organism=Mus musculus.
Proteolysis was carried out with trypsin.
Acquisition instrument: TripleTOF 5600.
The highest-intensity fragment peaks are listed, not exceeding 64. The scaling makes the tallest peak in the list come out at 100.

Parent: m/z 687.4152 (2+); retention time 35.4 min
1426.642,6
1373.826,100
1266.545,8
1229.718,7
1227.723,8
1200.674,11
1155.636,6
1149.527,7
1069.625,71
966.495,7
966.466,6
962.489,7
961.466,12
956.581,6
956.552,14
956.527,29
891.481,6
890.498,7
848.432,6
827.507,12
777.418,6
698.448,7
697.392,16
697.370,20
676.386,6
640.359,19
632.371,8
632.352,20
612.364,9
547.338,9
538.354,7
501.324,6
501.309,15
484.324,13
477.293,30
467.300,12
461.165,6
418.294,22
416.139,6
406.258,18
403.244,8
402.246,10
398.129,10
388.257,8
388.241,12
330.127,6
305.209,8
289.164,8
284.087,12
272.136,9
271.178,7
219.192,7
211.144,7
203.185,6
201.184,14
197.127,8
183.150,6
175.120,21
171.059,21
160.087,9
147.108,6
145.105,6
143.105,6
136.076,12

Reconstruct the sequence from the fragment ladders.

The precursor has m/z 687.4152 and charge 2+, which gives a neutral mass of 1372.816 Da.

y fragments, read from the C-terminus, starting with one water and one proton (19.018):
y1 175.120: +156.102 = R
y? 484.324: +309.204 = an unresolved gap
y? 698.448: +214.124 = a gap that fits L/I + T (order open)
y? 827.507: +129.059 = E
y? 956.552: +129.045 = E
The last y ion falls 417.27 short of MH+, which corresponds to L/I with the terminal +304.21

Reading from the N-terminal end, the b series starts at a proton (1.007):
b1 418.294: +417.287 = L/I with the terminal +304.21
b2 547.338: +129.044 = E
b3 676.386: +129.048 = E
b4 777.418: +101.032 = T
b5 890.498: +113.080 = L/I

What the steps support is (itraq8)-LEETL<gap 309.204>R; they leave the rest open. Any L could be I.

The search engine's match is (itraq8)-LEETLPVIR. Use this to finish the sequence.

PVI accounts for the 309.204 gap (calc. 309.205).
Calculated mass 1372.823 Da; observed 1372.816 Da.

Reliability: very high
Fragment assignments:
- 175.120: y1
- 271.178: y2-NH3
- 418.294: b1
- 467.300: y4-NH3
- 484.324: y4
- 547.338: b2
- 676.386: b3
- 698.448: y6
- 777.418: b4
- 827.507: y7
- 890.498: b5
- 956.552: y8
- 1373.826: precursor